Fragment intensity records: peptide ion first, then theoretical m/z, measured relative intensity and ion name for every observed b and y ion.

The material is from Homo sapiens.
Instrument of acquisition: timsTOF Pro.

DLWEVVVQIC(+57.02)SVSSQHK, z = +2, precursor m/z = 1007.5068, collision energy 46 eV
m/z: 229.118; Int: 55 "b2"
m/z: 284.172; Int: 26 "y2"
m/z: 412.230; Int: 48 "y3"
m/z: 415.198; Int: 88 "b3"
m/z: 499.262; Int: 20 "y4"
m/z: 544.240; Int: 35 "b4"
m/z: 586.294; Int: 46 "y5"
m/z: 643.309; Int: 100 "b5"
m/z: 685.363; Int: 22 "y6"
m/z: 742.377; Int: 45 "b6"
m/z: 772.395; Int: 17 "y7"
m/z: 841.445; Int: 27 "b7"
m/z: 932.425; Int: 19 "y8"
m/z: 969.504; Int: 14 "b8"
m/z: 1045.510; Int: 20 "y9"
m/z: 1082.588; Int: 11 "b9"
m/z: 1173.568; Int: 22 "y10"
m/z: 1272.636; Int: 34 "y11"
m/z: 1329.651; Int: 14 "b11"
m/z: 1371.705; Int: 5 "y12"
m/z: 1470.773; Int: 28 "y13"
m/z: 1515.751; Int: 16 "b13"

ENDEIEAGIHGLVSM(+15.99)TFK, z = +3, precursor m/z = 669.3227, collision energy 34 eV
m/z: 244.093; Int: 17 "b2"
m/z: 294.181; Int: 21 "y2"
m/z: 359.120; Int: 31 "b3"
m/z: 395.229; Int: 20 "y3"
m/z: 488.162; Int: 28 "b4"
m/z: 518.268; Int: 53 "y9++"
m/z: 542.264; Int: 31 "y4"
m/z: 601.246; Int: 23 "b5"
m/z: 603.321; Int: 31 "y11++"
m/z: 629.296; Int: 5 "y5"
m/z: 638.840; Int: 100 "y12++"
m/z: 689.336; Int: 14 "b13++"
m/z: 703.361; Int: 62 "y13++"
m/z: 728.365; Int: 22 "y6"
m/z: 759.903; Int: 32 "y14++"
m/z: 824.424; Int: 26 "y15++"
m/z: 841.449; Int: 27 "y7"
m/z: 881.938; Int: 33 "y16++"
m/z: 898.470; Int: 26 "y8"
m/z: 938.959; Int: 27 "y17++"
m/z: 1035.529; Int: 32 "y9"

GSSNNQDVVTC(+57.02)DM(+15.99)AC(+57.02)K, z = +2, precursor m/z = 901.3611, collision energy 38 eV
m/z: 307.143; Int: 45 "y2"
m/z: 346.136; Int: 22 "b4"
m/z: 378.181; Int: 34 "y3"
m/z: 460.179; Int: 9 "b5"
m/z: 525.216; Int: 56 "y4"
m/z: 588.237; Int: 21 "b6"
m/z: 640.243; Int: 27 "y5"
m/z: 703.264; Int: 35 "b7"
m/z: 800.274; Int: 43 "y6"
m/z: 802.333; Int: 55 "b8"
m/z: 901.321; Int: 100 "y7"
m/z: 901.401; Int: 48 "b9"
m/z: 1000.390; Int: 51 "y8"
m/z: 1002.449; Int: 8 "b10"
m/z: 1099.458; Int: 21 "y9"
m/z: 1214.485; Int: 9 "y10"
m/z: 1342.544; Int: 19 "y11"

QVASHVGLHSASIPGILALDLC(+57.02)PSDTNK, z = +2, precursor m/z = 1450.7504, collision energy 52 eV
m/z: 523.262; Int: 81 "b5"
m/z: 622.331; Int: 48 "b6"
m/z: 661.315; Int: 51 "y6"
m/z: 679.352; Int: 26 "b7"
m/z: 792.436; Int: 34 "b8"
m/z: 821.346; Int: 27 "y7"
m/z: 929.495; Int: 66 "b9"
m/z: 934.430; Int: 13 "y8"
m/z: 1049.457; Int: 100 "y9"
m/z: 1162.541; Int: 23 "y10"
m/z: 1174.596; Int: 14 "b12"
m/z: 1287.680; Int: 30 "b13"
m/z: 1346.662; Int: 29 "y12"
m/z: 1441.755; Int: 47 "b15"
m/z: 1613.820; Int: 27 "y15"

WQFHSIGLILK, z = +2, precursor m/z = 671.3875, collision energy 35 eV
m/z: 260.197; Int: 39 "y2"
m/z: 315.145; Int: 31 "b2"
m/z: 373.281; Int: 46 "y3"
m/z: 462.214; Int: 36 "b3"
m/z: 486.365; Int: 19 "y4"
m/z: 543.386; Int: 39 "y5"
m/z: 599.273; Int: 20 "b4"
m/z: 656.471; Int: 34 "y6"
m/z: 686.305; Int: 20 "b5"
m/z: 743.503; Int: 100 "y7"
m/z: 799.389; Int: 40 "b6"
m/z: 856.410; Int: 16 "b7"
m/z: 880.561; Int: 44 "y8"
m/z: 969.494; Int: 28 "b8"
m/z: 1027.630; Int: 30 "y9"
m/z: 1082.578; Int: 24 "b9"
m/z: 1155.688; Int: 30 "y10"
m/z: 1195.662; Int: 19 "b10"

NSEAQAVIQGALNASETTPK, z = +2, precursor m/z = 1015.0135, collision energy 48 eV
m/z: 202.082; Int: 36 "b2"
m/z: 331.125; Int: 33 "b3"
m/z: 345.213; Int: 33 "y3"
m/z: 402.162; Int: 40 "b4"
m/z: 446.261; Int: 24 "y4"
m/z: 530.221; Int: 67 "b5"
m/z: 575.304; Int: 22 "y5"
m/z: 601.258; Int: 75 "b6"
m/z: 662.336; Int: 77 "y6"
m/z: 700.326; Int: 100 "b7"
m/z: 733.373; Int: 22 "y7"
m/z: 813.410; Int: 29 "b8"
m/z: 847.416; Int: 34 "y8"
m/z: 941.469; Int: 6 "b9"
m/z: 960.500; Int: 13 "y9"
m/z: 998.490; Int: 30 "b10"
m/z: 1031.537; Int: 5 "y10"
m/z: 1069.527; Int: 35 "b11"
m/z: 1088.558; Int: 25 "y11"
m/z: 1182.611; Int: 6 "b12"
m/z: 1216.617; Int: 18 "y12"
m/z: 1329.701; Int: 34 "y13"
m/z: 1428.769; Int: 11 "y14"
m/z: 1499.806; Int: 14 "y15"
m/z: 1627.865; Int: 45 "y16"

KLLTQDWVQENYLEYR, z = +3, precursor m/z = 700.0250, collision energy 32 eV
m/z: 338.182; Int: 75 "y2"
m/z: 355.270; Int: 35 "b3"
m/z: 443.245; Int: 86 "b7++"
m/z: 456.318; Int: 73 "b4"
m/z: 467.225; Int: 41 "y3"
m/z: 557.762; Int: 68 "y8++"
m/z: 580.309; Int: 8 "y4"
m/z: 584.377; Int: 21 "b5"
m/z: 607.296; Int: 80 "y9++"
m/z: 621.330; Int: 100 "b10++"
m/z: 699.404; Int: 52 "b6"
m/z: 700.336; Int: 91 "y10++"
m/z: 743.372; Int: 53 "y5"
m/z: 759.883; Int: 44 "b12++"
m/z: 857.415; Int: 43 "y6"
m/z: 885.483; Int: 49 "b7"
m/z: 984.551; Int: 9 "b8"
m/z: 986.458; Int: 42 "y7"
m/z: 1112.610; Int: 18 "b9"
m/z: 1114.516; Int: 39 "y8"
m/z: 1241.652; Int: 8 "b10"

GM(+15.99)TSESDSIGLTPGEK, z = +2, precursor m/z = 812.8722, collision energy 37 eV
m/z: 205.064; Int: 18 "b2"
m/z: 276.155; Int: 7 "y2"
m/z: 306.112; Int: 25 "b3"
m/z: 333.177; Int: 14 "y3"
m/z: 393.144; Int: 13 "b4"
m/z: 430.230; Int: 100 "y4"
m/z: 522.186; Int: 12 "b5"
m/z: 531.277; Int: 41 "y5"
m/z: 609.218; Int: 14 "b6"
m/z: 644.361; Int: 25 "y6"
m/z: 701.383; Int: 55 "y7"
m/z: 724.245; Int: 9 "b7"
m/z: 811.277; Int: 9 "b8"
m/z: 814.467; Int: 20 "y8"
m/z: 901.499; Int: 3 "y9"
m/z: 924.362; Int: 16 "b9"
m/z: 1016.526; Int: 10 "y10"
m/z: 1094.467; Int: 11 "b11"
m/z: 1103.558; Int: 15 "y11"
m/z: 1195.515; Int: 7 "b12"
m/z: 1232.600; Int: 20 "y12"
m/z: 1319.633; Int: 5 "y13"
m/z: 1420.680; Int: 8 "y14"

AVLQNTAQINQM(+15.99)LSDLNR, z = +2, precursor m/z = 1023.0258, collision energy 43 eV
m/z: 284.197; Int: 29 "b3"
m/z: 289.162; Int: 54 "y2"
m/z: 402.246; Int: 38 "y3"
m/z: 412.255; Int: 13 "b4"
m/z: 517.273; Int: 100 "y4"
m/z: 526.298; Int: 34 "b5"
m/z: 604.305; Int: 53 "y5"
m/z: 627.346; Int: 74 "b6"
m/z: 698.383; Int: 63 "b7"
m/z: 717.389; Int: 68 "y6"
m/z: 826.442; Int: 39 "b8"
m/z: 864.424; Int: 13 "y7"
m/z: 939.526; Int: 37 "b9"
m/z: 992.483; Int: 40 "y8"
m/z: 1053.569; Int: 22 "b10"
m/z: 1106.526; Int: 67 "y9"
m/z: 1181.627; Int: 6 "b11"
m/z: 1219.610; Int: 11 "y10"
m/z: 1328.663; Int: 13 "b12"
m/z: 1347.669; Int: 24 "y11"
m/z: 1418.706; Int: 14 "y12"
m/z: 1519.753; Int: 5 "y13"
m/z: 1633.796; Int: 21 "y14"